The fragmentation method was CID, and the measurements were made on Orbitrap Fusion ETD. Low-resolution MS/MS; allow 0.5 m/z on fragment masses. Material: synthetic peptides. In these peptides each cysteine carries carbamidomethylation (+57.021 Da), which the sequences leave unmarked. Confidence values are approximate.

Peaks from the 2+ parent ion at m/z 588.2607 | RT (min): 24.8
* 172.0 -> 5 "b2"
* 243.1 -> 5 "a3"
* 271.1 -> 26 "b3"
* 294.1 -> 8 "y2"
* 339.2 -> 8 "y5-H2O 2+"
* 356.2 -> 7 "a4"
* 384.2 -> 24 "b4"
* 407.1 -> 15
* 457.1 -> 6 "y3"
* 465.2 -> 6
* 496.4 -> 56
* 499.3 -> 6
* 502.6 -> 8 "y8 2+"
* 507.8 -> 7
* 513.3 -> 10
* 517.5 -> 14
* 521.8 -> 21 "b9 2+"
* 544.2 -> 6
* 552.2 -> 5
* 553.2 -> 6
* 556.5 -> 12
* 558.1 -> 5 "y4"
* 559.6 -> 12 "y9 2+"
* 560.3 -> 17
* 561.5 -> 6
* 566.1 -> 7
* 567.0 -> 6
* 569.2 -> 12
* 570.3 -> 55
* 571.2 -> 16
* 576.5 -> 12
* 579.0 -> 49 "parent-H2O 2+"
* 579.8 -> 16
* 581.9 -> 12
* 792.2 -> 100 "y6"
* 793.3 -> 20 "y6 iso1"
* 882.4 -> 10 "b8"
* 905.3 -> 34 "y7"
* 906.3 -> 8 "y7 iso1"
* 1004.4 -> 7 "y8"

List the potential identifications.
* GNVIPHTYCD [very high]

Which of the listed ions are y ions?
y2, y3, y4, y6, y7, y8 and y9.

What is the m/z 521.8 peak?
The signal at m/z 521.8 is annotated b9 2+: the first 9 residues (GNVIPHTYC), charge 2+.

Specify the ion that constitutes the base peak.
m/z 792.2 = y6; the last 6 residues (PHTYCD), charge 1+.

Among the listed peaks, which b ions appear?
b2, b3, b4, b8 and b9.